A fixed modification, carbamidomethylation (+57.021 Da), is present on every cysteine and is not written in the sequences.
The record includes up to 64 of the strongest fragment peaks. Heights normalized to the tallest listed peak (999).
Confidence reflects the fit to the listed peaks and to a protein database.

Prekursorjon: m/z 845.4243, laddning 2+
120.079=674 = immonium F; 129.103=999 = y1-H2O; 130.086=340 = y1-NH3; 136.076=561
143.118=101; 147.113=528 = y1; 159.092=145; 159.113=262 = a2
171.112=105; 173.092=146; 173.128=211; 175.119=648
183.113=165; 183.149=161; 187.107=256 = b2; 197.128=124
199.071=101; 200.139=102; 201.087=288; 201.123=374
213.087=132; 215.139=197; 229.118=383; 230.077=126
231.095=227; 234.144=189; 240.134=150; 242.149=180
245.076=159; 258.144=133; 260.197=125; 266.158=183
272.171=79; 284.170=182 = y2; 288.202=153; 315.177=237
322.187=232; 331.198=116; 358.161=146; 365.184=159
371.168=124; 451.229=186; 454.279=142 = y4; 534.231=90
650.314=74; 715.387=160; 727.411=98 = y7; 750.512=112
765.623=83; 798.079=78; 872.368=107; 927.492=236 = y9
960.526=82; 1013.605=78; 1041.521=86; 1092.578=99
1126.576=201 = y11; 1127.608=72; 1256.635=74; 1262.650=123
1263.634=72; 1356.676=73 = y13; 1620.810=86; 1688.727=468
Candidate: SVFTEAQAESSVGLHK
Confidence: almost certain, 99%
Modifications: none
Formula: C73H116N20O26
Calculated monoisotopic mass: 1688.8370 Da
Mass error: -1.7 ppm
Cleavages seen: 8 of 15
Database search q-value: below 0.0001
Protein match: Putative sorting and assembly machinery (Sam50) protein (A0A3Q0KSI1)
Location: 180-195
Protein's organism: Schistosoma mansoni
Precursor neutral mass: 1688.834 Da
Order not fixed by the main ion series: S1-V2, T4-E5, A6-Q7, A8-E9, S10-V12, G13-L14

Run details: This one is from Schistosoma mansoni. Recorded for this sample: material: male posterior third (back end); time: adult, 45 days after mouse infection; sex: male. Digestion was done with trypsin.